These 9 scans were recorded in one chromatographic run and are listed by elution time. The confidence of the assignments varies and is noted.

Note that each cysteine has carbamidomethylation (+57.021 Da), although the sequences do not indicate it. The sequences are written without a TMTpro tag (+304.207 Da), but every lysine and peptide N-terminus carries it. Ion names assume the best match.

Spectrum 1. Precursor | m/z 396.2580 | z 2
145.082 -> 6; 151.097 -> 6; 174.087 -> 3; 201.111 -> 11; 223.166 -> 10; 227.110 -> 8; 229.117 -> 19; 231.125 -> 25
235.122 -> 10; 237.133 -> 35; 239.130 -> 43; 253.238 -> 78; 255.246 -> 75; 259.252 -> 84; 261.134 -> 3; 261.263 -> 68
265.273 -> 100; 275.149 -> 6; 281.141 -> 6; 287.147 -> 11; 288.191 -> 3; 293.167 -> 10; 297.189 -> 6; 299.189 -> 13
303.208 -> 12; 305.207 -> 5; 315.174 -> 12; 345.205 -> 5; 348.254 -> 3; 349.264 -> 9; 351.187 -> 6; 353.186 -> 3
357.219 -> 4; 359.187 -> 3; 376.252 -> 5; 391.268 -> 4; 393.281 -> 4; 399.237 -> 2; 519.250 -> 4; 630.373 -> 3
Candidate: unassigned

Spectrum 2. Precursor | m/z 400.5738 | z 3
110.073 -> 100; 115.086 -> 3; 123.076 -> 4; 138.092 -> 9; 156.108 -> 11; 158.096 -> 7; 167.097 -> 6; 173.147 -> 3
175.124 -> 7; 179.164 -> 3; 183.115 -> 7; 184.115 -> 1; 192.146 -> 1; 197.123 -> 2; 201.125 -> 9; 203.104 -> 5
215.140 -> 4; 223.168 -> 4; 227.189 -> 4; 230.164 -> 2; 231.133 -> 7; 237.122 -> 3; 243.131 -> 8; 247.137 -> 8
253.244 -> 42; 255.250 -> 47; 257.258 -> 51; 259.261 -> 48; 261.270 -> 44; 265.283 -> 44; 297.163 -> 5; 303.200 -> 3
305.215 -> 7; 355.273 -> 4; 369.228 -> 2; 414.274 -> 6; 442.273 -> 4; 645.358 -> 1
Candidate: unidentified

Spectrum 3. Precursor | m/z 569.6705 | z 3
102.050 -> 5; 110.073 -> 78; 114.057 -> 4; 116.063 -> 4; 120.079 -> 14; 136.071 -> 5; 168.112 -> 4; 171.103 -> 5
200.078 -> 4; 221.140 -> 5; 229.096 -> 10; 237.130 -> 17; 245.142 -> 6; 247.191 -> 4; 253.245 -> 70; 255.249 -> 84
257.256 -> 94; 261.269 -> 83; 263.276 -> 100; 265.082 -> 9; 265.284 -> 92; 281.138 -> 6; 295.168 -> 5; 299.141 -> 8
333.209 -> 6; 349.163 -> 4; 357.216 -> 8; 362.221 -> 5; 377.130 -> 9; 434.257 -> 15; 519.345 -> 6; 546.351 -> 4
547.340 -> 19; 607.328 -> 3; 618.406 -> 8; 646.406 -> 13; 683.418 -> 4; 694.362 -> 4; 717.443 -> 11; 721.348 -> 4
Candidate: unidentified

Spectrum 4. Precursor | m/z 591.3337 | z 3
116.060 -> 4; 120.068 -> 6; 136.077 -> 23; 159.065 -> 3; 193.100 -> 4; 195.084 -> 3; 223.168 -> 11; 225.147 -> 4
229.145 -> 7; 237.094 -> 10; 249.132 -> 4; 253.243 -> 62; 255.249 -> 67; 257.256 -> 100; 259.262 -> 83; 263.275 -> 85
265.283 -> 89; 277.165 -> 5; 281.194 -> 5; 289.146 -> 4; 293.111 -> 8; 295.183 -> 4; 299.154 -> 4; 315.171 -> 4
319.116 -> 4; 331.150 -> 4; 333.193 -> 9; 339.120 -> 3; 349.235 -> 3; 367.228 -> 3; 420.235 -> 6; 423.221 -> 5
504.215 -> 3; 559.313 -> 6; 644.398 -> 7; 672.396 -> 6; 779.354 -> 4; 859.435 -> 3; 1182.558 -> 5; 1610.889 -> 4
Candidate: none found

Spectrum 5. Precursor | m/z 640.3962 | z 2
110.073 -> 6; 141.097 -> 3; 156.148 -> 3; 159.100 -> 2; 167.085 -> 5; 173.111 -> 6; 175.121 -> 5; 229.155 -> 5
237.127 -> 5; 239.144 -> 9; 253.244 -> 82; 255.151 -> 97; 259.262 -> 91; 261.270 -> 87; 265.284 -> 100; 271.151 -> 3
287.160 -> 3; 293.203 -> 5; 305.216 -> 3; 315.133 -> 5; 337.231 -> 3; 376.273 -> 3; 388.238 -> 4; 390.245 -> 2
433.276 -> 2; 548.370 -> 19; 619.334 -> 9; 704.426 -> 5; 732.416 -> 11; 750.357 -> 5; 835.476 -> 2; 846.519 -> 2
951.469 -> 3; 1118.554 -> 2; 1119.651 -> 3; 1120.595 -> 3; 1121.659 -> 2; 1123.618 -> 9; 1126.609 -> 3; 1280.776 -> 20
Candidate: unassigned

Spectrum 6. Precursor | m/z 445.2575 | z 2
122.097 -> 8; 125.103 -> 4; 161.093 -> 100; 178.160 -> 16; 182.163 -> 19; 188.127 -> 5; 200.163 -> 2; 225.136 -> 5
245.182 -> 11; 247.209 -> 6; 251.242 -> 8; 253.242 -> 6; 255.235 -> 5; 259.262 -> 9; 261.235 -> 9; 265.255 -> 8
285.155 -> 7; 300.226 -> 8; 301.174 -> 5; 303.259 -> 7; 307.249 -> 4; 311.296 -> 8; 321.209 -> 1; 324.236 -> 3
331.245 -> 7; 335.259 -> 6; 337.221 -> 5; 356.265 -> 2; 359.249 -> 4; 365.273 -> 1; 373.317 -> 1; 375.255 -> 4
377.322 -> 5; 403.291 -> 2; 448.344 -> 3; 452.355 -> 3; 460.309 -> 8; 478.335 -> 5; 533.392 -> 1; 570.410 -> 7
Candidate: no reliable match

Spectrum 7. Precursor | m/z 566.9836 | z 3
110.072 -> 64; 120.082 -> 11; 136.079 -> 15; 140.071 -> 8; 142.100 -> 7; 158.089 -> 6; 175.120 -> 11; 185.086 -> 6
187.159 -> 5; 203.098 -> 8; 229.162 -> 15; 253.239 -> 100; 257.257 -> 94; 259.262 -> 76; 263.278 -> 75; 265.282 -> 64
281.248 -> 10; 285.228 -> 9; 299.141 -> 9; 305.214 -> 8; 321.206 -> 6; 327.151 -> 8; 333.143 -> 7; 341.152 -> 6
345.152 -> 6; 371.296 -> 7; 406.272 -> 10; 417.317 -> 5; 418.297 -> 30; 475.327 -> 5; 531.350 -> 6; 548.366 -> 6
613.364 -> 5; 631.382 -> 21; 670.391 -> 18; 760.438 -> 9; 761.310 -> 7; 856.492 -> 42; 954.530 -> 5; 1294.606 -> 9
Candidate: none found

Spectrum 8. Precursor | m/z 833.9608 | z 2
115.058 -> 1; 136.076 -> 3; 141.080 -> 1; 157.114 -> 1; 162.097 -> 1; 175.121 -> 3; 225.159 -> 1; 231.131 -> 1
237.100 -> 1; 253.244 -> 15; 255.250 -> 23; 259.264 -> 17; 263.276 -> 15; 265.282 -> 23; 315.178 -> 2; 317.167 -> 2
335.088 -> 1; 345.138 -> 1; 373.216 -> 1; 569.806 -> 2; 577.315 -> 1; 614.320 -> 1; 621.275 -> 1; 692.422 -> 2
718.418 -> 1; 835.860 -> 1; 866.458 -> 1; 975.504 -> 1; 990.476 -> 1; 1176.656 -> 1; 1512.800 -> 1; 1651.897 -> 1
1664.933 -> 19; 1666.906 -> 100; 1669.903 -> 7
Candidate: unassigned

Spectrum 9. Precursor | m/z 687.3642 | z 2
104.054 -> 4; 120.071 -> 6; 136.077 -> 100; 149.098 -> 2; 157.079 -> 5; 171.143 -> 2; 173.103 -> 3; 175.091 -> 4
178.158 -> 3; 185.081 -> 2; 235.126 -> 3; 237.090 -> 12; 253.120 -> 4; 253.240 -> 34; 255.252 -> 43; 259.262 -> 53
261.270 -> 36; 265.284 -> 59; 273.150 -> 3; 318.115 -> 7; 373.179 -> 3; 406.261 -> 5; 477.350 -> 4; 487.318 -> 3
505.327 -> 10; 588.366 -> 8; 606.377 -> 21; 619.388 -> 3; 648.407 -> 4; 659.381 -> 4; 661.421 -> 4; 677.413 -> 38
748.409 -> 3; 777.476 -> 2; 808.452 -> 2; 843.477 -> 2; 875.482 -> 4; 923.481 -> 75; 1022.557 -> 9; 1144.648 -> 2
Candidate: none found

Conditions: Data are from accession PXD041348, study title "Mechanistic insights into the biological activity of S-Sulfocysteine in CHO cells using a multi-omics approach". Source species: Cricetulus griseus. Experimental condition: run type: fraction series; strain: CHO-K1 GS; material: cells; extract: tryptic peptides, high pH reversed-phase fraction; fraction: fraction 2. Protease used: trypsin. Acquisition instrument: timsTOF Pro.